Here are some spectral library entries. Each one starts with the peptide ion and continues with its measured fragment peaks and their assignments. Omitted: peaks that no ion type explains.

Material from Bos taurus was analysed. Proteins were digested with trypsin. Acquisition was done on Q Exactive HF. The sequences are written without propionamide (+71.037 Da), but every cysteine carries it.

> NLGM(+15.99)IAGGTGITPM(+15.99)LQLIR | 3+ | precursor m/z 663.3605
175.119 | 0.33 (y1); 200.139 | 0.52 (a2); 228.135 | 0.31 (b2); 285.155 | 0.14 (b3); 288.202 | 0.12 (y2);
318.147 | 0.10 (internal LGM(+15.99)); 401.287 | 0.13 (y3); 411.764 | 0.29 (y7-64^2); 432.192 | 0.23 (b4); 443.763 | 0.89 (y7^2);
462.288 | 0.08 (y8-64^2); 494.287 | 0.17 (y8^2); 529.345 | 0.16 (y4); 642.433 | 0.35 (y5); 725.463 | 0.10 (y6-64);
767.406 | 0.56 (b9-64); 789.461 | 0.16 (y6); 822.521 | 0.96 (y7-64); 870.416 | 0.12 (b10-18); 871.412 | 0.13 (b10-18 iso1);
886.518 | 1.00 (y7); 923.569 | 0.23 (y8-64); 987.562 | 0.24 (y8)
Confidence: confident, 99%

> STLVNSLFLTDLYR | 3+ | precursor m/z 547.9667
120.081 | 1.00 (imm F); 136.076 | 0.35 (imm Y); 161.092 | 0.14 (a2); 171.076 | 0.12 (b2-18); 175.119 | 0.41 (y1);
189.087 | 0.18 (b2); 201.124 | 0.18 (internal SL); 214.118 | 0.10 (internal VN); 215.139 | 0.12 (internal TL); 233.165 | 0.14 (internal LF-28);
261.159 | 0.11 (internal LF); 284.159 | 0.12 (b3-18); 297.157 | 0.09 (internal NSL-18); 302.169 | 0.15 (b3); 315.165 | 0.08 (internal NSL);
327.204 | 0.10 (internal LVN); 338.182 | 0.16 (y2); 451.265 | 0.44 (y3); 566.292 | 0.50 (y4); 584.302 | 0.08 (b6-18);
667.340 | 0.82 (y5); 927.489 | 0.53 (y7)
Confidence: confident, 99%

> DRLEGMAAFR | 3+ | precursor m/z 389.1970
84.045 | 0.04 (imm E-18); 86.097 | 1.00 (imm L/I); 102.055 | 0.04 (imm E); 104.053 | 0.20 (imm M); 120.081 | 0.14 (imm F);
175.119 | 0.14 (y1); 215.139 | 0.09 (internal LE-28); 243.136 | 0.04 (internal LE); 322.187 | 0.08 (y2); 393.222 | 0.24 (y3);
464.260 | 0.24 (y4); 571.283 | 0.18 (b5); 702.329 | 0.05 (b6)
Confidence: confident, 98%

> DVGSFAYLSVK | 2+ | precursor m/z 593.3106
84.081 | 0.08 (imm K-17); 86.097 | 0.53 (imm L/I); 120.080 | 0.23 (imm F); 129.102 | 0.19 (y1-18); 130.086 | 0.06 (y1-17);
136.075 | 0.14 (imm Y); 145.060 | 0.06 (internal GS); 147.113 | 0.12 (y1); 173.128 | 0.05 (internal LS-28); 183.113 | 0.05 (internal LS-18);
187.107 | 1.00 (a2); 201.123 | 0.06 (internal LS); 215.102 | 0.23 (b2); 272.121 | 0.06 (b3); 333.211 | 0.06 (y3);
446.298 | 0.06 (y4); 609.356 | 0.08 (y5); 680.391 | 0.12 (y6); 827.458 | 0.07 (y7); 971.516 | 0.26 (y9)
Confidence: confident, 99%

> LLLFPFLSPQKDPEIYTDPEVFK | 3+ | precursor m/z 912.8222
199.108 | 0.05 (internal PE-28); 199.180 | 0.42 (a2); 217.134 | 0.09 (internal FP-28); 226.119 | 0.10 (internal PQ); 227.103 | 0.13 (internal PE);
227.175 | 1.00 (b2); 233.165 | 0.13 (internal LF-28); 245.128 | 0.15 (internal FP); 261.160 | 0.09 (internal LF); 294.181 | 0.18 (y2);
326.171 | 0.11 (internal PEV); 340.259 | 0.55 (b3); 342.128 | 0.06 (internal DPE); 354.214 | 0.07 (internal PQK); 358.213 | 0.10 (internal LFP);
374.243 | 0.11 (internal LLF); 393.249 | 0.11 (y3); 445.245 | 0.10 (internal PFLS); 459.334 | 0.09 (a4); 469.243 | 0.07 (internal PQKD);
487.326 | 0.08 (b4); 619.343 | 0.89 (y5); 669.334 | 0.07 (y11^2); 734.365 | 0.06 (y6); 835.421 | 0.17 (y7);
903.444 | 0.18 (y15^2); 946.969 | 0.10 (y16^2); 980.466 | 0.05 (y8-18); 998.479 | 0.30 (y8); 1003.497 | 0.05 (y17^2);
1111.573 | 0.10 (y9); 1125.576 | 0.50 (y19^2); 1199.111 | 0.15 (y20^2); 1240.622 | 0.06 (y10); 1255.643 | 0.10 (y21^2);
1337.658 | 0.26 (y11); 1452.698 | 0.09 (y12); 1805.887 | 0.06 (y15)
Confidence: confident, 99%